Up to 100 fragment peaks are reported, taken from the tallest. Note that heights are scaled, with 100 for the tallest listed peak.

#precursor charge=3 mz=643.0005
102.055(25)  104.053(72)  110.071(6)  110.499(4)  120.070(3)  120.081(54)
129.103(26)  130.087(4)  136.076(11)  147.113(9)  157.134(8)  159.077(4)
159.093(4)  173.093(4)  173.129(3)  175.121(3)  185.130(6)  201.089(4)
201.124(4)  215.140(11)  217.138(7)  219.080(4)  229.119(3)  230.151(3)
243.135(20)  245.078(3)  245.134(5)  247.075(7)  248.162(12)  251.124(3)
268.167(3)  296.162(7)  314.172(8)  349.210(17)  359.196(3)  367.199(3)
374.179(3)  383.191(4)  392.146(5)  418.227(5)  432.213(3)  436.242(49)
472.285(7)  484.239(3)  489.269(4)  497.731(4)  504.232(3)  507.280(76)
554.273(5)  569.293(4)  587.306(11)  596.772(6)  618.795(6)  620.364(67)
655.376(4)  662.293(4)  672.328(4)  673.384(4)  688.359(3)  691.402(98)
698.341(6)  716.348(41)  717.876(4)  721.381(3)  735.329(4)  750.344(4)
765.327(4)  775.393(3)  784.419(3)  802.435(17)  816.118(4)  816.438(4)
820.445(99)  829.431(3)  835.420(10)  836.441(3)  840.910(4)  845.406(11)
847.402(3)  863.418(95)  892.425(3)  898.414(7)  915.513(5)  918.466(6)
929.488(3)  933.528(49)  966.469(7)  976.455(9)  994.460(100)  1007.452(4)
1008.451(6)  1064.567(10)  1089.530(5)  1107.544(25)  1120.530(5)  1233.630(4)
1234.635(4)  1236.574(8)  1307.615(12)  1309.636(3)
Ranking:
1) KTEIDEFMLEALASTTK, confident
Chemical formula: C84H139N19O30S; Calculated monoisotopic mass: 1925.9656 Da; Precursor error: +7.3 ppm; Backbone bonds with an ion: 14 of 16; Observed mass: 1925.980 Da
Annotation:
147.113 → y(1)
248.162 → y(2)
349.210 → y(3)
436.242 → y(4)
507.280 → y(5)
620.364 → y(6)
691.402 → y(7)
820.445 → y(8)
933.528 → y(9)
1064.567 → y(10)
230.151 → b(2)
359.196 → b(3)
587.306 → b(5)
716.348 → b(6)
863.418 → b(7)
432.213 → b(7)++
994.460 → b(8)
497.731 → b(8)++
1107.544 → b(9)
554.273 → b(9)++
618.795 → b(10)++
1307.615 → b(11)
129.103 → y(1)-H2O
130.087 → y(1)-NH3
418.227 → y(4)-H2O
489.269 → y(5)-H2O
802.435 → y(8)-H2O
915.513 → y(9)-H2O
840.910 → y(15)-NH3++
569.293 → b(5)-H2O
698.341 → b(6)-H2O
845.406 → b(7)-H2O
976.455 → b(8)-H2O
1089.530 → b(9)-H2O
688.359 → a(6)
835.420 → a(7)
966.469 → a(8)
157.134 → int. AL-CO
159.077 → int. AS
173.093 → int. EA-CO
185.130 → int. AL
201.089 → int. EA
201.124 → int. ID-CO
215.140 → int. EI-CO
217.138 → int. ML-CO
229.119 → int. ID
243.135 → int. EI
245.078 → int. DE
245.134 → int. ML
296.162 → int. LEA-H2O
314.172 → int. LEA
374.179 → int. MLE
392.146 → int. DEF
102.055 → immonium E
104.053 → immonium M
120.081 → immonium F

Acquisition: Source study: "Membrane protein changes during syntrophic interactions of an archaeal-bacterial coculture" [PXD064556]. The study covers Nitratidesulfovibrio vulgaris str. Hildenborough and Methanococcus maripaludis S2. Experimental condition: material: whole cells; medium: CCMA medium, anaerobic, 37 °C; time: stationary phase. enzyme=trypsin. Measured on Orbitrap Exploris 480 (HCD).